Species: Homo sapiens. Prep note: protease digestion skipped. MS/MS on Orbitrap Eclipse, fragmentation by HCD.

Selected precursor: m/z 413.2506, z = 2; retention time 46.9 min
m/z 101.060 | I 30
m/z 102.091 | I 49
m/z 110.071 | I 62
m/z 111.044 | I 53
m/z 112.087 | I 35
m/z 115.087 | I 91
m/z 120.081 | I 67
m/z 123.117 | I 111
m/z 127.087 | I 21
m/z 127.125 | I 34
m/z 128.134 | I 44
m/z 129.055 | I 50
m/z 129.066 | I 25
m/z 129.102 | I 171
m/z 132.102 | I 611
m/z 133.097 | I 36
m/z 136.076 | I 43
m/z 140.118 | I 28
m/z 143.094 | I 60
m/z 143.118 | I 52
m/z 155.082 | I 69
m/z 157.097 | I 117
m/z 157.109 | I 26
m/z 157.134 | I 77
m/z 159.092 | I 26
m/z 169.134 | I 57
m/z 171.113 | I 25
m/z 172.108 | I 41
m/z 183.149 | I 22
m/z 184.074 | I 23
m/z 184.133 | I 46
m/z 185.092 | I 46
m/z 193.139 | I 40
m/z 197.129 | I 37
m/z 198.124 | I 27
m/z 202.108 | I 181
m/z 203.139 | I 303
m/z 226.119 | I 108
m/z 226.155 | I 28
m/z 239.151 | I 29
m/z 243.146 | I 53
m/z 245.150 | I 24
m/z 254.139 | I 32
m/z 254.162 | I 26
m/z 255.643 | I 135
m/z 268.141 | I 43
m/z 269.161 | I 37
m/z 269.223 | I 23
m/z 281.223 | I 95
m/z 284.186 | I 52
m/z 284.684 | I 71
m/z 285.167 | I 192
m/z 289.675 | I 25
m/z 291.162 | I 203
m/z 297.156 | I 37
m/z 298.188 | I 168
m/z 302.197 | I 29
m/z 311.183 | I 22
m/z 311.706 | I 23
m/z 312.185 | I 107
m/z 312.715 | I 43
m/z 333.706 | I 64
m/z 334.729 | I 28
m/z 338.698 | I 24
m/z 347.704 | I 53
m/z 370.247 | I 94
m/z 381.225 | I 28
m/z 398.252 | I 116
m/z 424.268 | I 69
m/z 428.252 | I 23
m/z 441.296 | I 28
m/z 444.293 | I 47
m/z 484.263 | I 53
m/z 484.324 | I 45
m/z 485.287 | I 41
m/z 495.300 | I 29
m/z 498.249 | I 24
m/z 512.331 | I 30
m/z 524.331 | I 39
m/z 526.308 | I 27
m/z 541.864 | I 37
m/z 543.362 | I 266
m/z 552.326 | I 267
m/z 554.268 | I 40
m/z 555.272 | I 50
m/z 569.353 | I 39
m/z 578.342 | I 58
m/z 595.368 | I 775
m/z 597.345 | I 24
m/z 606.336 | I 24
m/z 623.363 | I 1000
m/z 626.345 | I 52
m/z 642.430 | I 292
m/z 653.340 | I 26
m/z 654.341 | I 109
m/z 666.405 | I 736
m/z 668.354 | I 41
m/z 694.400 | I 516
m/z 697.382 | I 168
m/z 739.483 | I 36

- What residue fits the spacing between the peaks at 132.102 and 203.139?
  Peak-to-peak difference 71.037; matches alanine (A), residue mass 71.037.

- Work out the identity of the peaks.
  y1 (132.102); y2 (203.139); y5 (428.252); b2 (129.066); b3 (285.167); b4 (398.252); b5 (495.300); b6 (552.326); b7 (623.363); b7^2 (312.185); b8 (694.400); b8^2 (347.704); b3-NH3 (268.141); b4-NH3 (381.225); b5-H2O^2 (239.151); b7-NH3 (606.336); b8-H2O^2 (338.698); a6 (524.331); a7 (595.368); a8 (666.405); int. PGA (226.119); int. PGAA (297.156); int. RLPG (424.268); imm. R-NH3 (112.087)

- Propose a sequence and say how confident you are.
  GARLPGAAL (secure)
Likely interfering peptide: SPVVRVAV, charge 2, m/z 413.76; its peaks: b2 (185.092); y4 (444.293); y5 (543.362); y6 (642.430); y7 (739.483)